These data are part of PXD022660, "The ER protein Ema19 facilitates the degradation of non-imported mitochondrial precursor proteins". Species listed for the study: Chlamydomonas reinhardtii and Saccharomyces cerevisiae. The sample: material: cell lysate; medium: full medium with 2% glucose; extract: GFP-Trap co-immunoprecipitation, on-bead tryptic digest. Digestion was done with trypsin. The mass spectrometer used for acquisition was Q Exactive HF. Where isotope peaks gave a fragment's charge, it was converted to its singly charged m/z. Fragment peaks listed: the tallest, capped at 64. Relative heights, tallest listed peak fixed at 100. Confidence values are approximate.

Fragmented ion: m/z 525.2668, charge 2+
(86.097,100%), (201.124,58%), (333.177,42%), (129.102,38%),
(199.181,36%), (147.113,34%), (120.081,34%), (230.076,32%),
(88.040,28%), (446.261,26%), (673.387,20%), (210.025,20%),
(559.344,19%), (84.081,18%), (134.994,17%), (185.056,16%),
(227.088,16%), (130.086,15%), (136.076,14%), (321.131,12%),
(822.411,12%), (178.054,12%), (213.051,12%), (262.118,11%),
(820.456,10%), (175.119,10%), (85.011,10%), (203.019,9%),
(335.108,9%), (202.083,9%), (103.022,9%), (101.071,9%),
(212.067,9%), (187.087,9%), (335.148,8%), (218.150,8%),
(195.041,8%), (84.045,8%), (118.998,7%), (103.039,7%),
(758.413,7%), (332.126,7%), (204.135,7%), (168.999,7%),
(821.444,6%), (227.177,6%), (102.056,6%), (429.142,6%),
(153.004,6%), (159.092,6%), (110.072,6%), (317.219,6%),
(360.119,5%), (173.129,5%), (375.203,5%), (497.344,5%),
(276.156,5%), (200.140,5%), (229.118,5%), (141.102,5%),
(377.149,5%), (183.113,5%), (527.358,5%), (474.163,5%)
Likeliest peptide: DNFNLLGEK - high, 99%
Theoretical neutral mass: 1048.5189 Da
Precursor error: +0.1 ppm
Matched intensity: 59%
Cleavages seen: 7 of 8
Source protein: Pyruvate carboxylase 1 (PYC1, P11154)
Protein positions: 11-19
Organism: Saccharomyces cerevisiae
What each peak is:
84.05 immonium E-H2O
84.08 immonium K-NH3
86.10 immonium L/I
88.04 a1
102.06 immonium E
120.08 immonium F
129.10 y1-H2O
130.09 y1-NH3
147.11 y1
199.18 LL-CO internal
202.08 a2
212.07 b2-H2O
213.05 b2-NH3
227.18 LL internal
230.08 b2
262.12 NF internal
276.16 y2
333.18 y3
360.12 b3-NH3
375.20 FNL internal
377.15 b3
446.26 y4
474.16 b4-NH3
559.34 y5
673.39 y6
820.46 y7